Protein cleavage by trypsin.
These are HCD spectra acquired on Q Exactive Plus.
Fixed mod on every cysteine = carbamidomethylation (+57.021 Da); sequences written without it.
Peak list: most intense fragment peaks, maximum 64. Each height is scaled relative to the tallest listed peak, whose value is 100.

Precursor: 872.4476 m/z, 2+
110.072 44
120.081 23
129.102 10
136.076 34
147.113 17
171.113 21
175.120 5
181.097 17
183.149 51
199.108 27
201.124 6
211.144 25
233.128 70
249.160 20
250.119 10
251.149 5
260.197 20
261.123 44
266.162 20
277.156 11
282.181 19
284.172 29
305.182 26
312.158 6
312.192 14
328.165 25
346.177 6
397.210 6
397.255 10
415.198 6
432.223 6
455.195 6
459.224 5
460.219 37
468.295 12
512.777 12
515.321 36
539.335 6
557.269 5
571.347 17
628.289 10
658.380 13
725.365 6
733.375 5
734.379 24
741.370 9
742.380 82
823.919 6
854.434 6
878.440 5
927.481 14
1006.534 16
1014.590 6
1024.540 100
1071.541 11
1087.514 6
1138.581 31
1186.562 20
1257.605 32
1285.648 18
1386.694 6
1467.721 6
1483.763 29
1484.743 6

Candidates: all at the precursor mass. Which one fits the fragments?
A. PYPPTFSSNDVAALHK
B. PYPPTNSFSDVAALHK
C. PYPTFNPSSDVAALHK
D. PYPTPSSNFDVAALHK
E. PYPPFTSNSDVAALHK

Candidate C: PYPTFNPSSDVAALHK. Tally of matched b and y ions: 10 for A, 10 for B, 16 for C, 12 for D and 10 for E.

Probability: 0.90
Fragment matches: 110.072 Imm-H, 120.081 Imm-F, 129.102 y1-H2O, 136.076 Imm-Y, 147.113 y1, 171.113 int. VA, 181.097 int. PT-H2O, 199.108 int. PT, 233.128 a2, 251.149 int. LH, 261.123 b2, 266.162 y2-H2O, 284.172 y2, 328.165 int. PTF-H2O, 346.177 int. PTF, 397.255 y3, 459.224 b4, 460.219 int. PTFN, 468.295 y4, 512.777 y10(2+), 539.335 y5, 557.269 int. PTFNP, 733.375 y14-H2O(2+), 742.380 y14(2+), 823.919 y15(2+), 927.481 y9, 1006.534 y10-H2O, 1024.540 y10, 1138.581 y11, 1285.648 y12, 1386.694 y13, 1483.763 y14